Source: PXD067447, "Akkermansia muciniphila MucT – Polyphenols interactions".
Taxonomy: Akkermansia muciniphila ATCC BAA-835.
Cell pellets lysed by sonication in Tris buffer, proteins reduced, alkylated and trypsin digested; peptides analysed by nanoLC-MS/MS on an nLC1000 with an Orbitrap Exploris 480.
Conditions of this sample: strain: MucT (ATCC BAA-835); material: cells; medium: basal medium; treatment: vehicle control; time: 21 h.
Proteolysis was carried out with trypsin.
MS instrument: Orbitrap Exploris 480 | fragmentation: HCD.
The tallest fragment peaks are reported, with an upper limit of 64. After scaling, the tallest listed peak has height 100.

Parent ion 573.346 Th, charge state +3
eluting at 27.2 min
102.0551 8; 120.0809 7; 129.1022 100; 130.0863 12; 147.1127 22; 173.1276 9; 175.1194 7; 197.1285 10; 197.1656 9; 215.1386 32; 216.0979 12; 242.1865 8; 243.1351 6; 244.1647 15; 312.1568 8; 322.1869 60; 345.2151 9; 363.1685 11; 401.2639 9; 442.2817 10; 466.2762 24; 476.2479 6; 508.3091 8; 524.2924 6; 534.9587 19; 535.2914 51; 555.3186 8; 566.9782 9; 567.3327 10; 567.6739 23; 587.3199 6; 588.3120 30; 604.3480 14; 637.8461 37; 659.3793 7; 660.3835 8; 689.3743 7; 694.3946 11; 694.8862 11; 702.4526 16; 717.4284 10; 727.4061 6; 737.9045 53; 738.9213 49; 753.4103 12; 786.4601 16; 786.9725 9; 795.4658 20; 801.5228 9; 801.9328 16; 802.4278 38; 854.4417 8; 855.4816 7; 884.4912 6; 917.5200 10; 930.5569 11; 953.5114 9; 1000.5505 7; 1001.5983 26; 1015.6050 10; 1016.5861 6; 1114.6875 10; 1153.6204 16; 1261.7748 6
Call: KISQFIAEVKGELKK
ID confidence: 99%
Calculated monoisotopic mass: 1717.0138 Da
Backbone bonds with an ion: 9 of 14
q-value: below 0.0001
From protein: Preprotein translocase, SecE subunit (Amuc_1047, B2UQY8)
Measured neutral mass: 1717.016 Da
Annotation: 147.1127 y_1 +K; 702.4526 y_6; 801.5228 y_7 +V; 401.2639 y_7++; 930.5569 y_8 +E; 1001.5983 y_9 +A; 1114.6875 y_10 +I; 1261.7748 y_11 +F; 738.9213 y_13++ +SQ; 795.4658 y_14++ +I; 242.1865 b_2 +KI; 604.3480 b_5 +SQF; 717.4284 b_6 +I; 917.5200 b_8 +AE; 1016.5861 b_9 +V; 786.4601 b_14++; 129.1022 y_1-H2O; 130.0863 y_1-NH3; 587.3199 b_5-NH3; 567.3327 precursor-H2O+++; 567.6739 precursor-NH3+++; 363.1685 internal SQF; 476.2479 internal ISQF; 102.0551 imm(E); 120.0809 imm(F)